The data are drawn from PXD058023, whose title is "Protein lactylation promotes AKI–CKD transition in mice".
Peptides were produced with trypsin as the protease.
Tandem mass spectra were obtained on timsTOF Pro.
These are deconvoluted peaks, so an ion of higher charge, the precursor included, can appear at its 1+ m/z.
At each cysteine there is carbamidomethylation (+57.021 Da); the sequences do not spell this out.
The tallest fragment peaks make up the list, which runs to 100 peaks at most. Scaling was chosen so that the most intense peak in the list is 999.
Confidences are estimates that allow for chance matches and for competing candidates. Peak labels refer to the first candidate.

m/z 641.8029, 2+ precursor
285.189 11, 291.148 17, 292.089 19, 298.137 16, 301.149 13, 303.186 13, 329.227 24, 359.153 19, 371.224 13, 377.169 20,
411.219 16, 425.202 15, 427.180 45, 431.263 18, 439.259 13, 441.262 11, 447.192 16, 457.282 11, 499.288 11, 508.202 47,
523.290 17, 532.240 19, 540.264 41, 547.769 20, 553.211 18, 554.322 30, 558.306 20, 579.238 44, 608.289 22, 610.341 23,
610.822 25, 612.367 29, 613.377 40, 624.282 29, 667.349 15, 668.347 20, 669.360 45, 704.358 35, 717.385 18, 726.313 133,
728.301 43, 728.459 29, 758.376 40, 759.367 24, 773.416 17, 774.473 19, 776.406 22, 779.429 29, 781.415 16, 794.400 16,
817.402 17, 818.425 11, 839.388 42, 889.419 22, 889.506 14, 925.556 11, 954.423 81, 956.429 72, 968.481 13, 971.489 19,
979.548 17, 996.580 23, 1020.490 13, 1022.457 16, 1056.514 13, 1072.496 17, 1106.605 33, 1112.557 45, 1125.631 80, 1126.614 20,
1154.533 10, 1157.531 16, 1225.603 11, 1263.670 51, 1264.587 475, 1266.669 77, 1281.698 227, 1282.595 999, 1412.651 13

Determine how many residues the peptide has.
10 amino acid residues.

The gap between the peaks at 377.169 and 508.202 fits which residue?
Taking the difference yields 131.033, in agreement with methionine (M), residue mass 131.040.

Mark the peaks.
359.153 -> y3-H2O, 377.169 -> y3, 427.180 -> b3-NH3, 508.202 -> y4, 540.264 -> b4-NH3, 579.238 -> y5, 704.358 -> b5, 726.313 -> y6, 758.376 -> b6-NH3, 839.388 -> y7, 889.419 -> b7-NH3, 954.423 -> y8, 1154.533 -> y9, 1282.595 -> prec

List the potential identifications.
QK(+72.02)DIFAMDDK (confidence 0.90)

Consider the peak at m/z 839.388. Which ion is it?
The signal at m/z 839.388 corresponds to y7, namely the last 7 residues (IFAMDDK), charge 1+.

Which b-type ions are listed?
b5.